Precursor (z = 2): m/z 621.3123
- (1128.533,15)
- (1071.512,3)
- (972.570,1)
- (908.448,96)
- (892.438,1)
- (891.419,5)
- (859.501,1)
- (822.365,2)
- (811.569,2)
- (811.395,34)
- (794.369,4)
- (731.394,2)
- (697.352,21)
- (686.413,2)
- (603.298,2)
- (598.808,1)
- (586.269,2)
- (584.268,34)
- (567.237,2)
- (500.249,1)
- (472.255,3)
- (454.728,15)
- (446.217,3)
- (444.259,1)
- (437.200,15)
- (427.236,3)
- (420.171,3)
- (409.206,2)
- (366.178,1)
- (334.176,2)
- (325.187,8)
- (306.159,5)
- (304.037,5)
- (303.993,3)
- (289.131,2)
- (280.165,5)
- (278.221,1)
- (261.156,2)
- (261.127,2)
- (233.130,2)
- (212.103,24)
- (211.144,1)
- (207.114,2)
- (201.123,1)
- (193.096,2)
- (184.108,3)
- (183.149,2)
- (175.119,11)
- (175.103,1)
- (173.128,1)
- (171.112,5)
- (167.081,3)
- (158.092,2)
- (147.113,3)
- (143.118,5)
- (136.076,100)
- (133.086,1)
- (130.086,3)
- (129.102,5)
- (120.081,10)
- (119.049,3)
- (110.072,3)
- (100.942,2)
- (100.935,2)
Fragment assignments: y1 +R 175.119; y2 +M 306.159; y3 +M 437.200; y4 +F 584.268; y5 +I 697.352; y6 +N 811.395; y7 +P 908.448; y7(2+) 454.728; y8 +Y 1071.512; y9 +G 1128.533; b2 +LG 171.112; b3 +Y 334.176; y1-NH3 158.092; y2-NH3 289.131; y3-NH3 420.171; y4-NH3 567.237; y6-NH3 794.369; y7-NH3 891.419; y7-NH3(2+) 446.217; a2 143.118; internal PN-CO 184.108; internal PN 212.103; internal PNI 325.187; internal PNIF 472.255; internal PNIFM 603.298; imm. F 120.081; imm. Y 136.076
Suggested sequence: LGYPNIFMMR, probability 0.99
Elemental formula: C57H88N14O13S2; Intensity explained: 85%; Backbone bonds with an ion: 9 of 9; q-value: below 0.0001; Protein match: Tol-Pal system beta propeller repeat protein TolB (tolB, A0AAI8MJC0); Precursor neutral mass: 1240.610 Da; Residues the ladder does not order: none

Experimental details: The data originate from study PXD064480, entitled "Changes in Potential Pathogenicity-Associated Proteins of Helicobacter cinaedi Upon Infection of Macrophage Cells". Sample origin: Helicobacter cinaedi CCUG 18818 = ATCC BAA-847. Recorded for this sample: strain: ATCC BAA-847. The proteins had been digested by trypsin. Instrument for these spectra: Q Exactive HF.